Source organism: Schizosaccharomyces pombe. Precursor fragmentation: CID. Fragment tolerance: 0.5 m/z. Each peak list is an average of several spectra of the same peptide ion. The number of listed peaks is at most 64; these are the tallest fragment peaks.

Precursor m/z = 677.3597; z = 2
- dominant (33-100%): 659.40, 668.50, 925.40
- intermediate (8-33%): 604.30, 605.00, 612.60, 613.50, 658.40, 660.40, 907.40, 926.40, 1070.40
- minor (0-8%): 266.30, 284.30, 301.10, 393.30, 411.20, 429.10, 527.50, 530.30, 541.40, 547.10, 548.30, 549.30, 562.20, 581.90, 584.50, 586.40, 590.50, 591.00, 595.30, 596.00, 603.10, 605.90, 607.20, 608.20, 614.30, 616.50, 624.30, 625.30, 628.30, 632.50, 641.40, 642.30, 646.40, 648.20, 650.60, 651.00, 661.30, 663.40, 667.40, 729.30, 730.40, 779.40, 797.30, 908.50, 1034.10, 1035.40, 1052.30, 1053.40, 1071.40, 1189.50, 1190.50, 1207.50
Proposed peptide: EGGGKPVTSGSLHK, 0.99
Theoretical neutral mass: 1352.7048 Da
Share of listed intensity explained: 47%
Backbone bonds with an ion: 6 of 13
Protein match: Superoxide dismutase [Mn], mitochondrial (sod2, Q9UQX0)
Protein positions: 108-121
Order not fixed by the main ion series: G2-K5, P6-V7, G10-L12, H13-K14
Fragment assignments: 541.40: y5, 628.30: y6, 729.30: y7, 925.40: y9, 612.60: y13²⁺, 429.10: b5, 625.30: b7, 1070.40: b12, 907.40: y9-H2O, 411.20: b5-H2O, 607.20: b7-H2O, 1189.50: b13-H2O, 668.50: prec-H2O²⁺, 730.40: y7 isotope, 926.40: y9 isotope, 1071.40: b12 isotope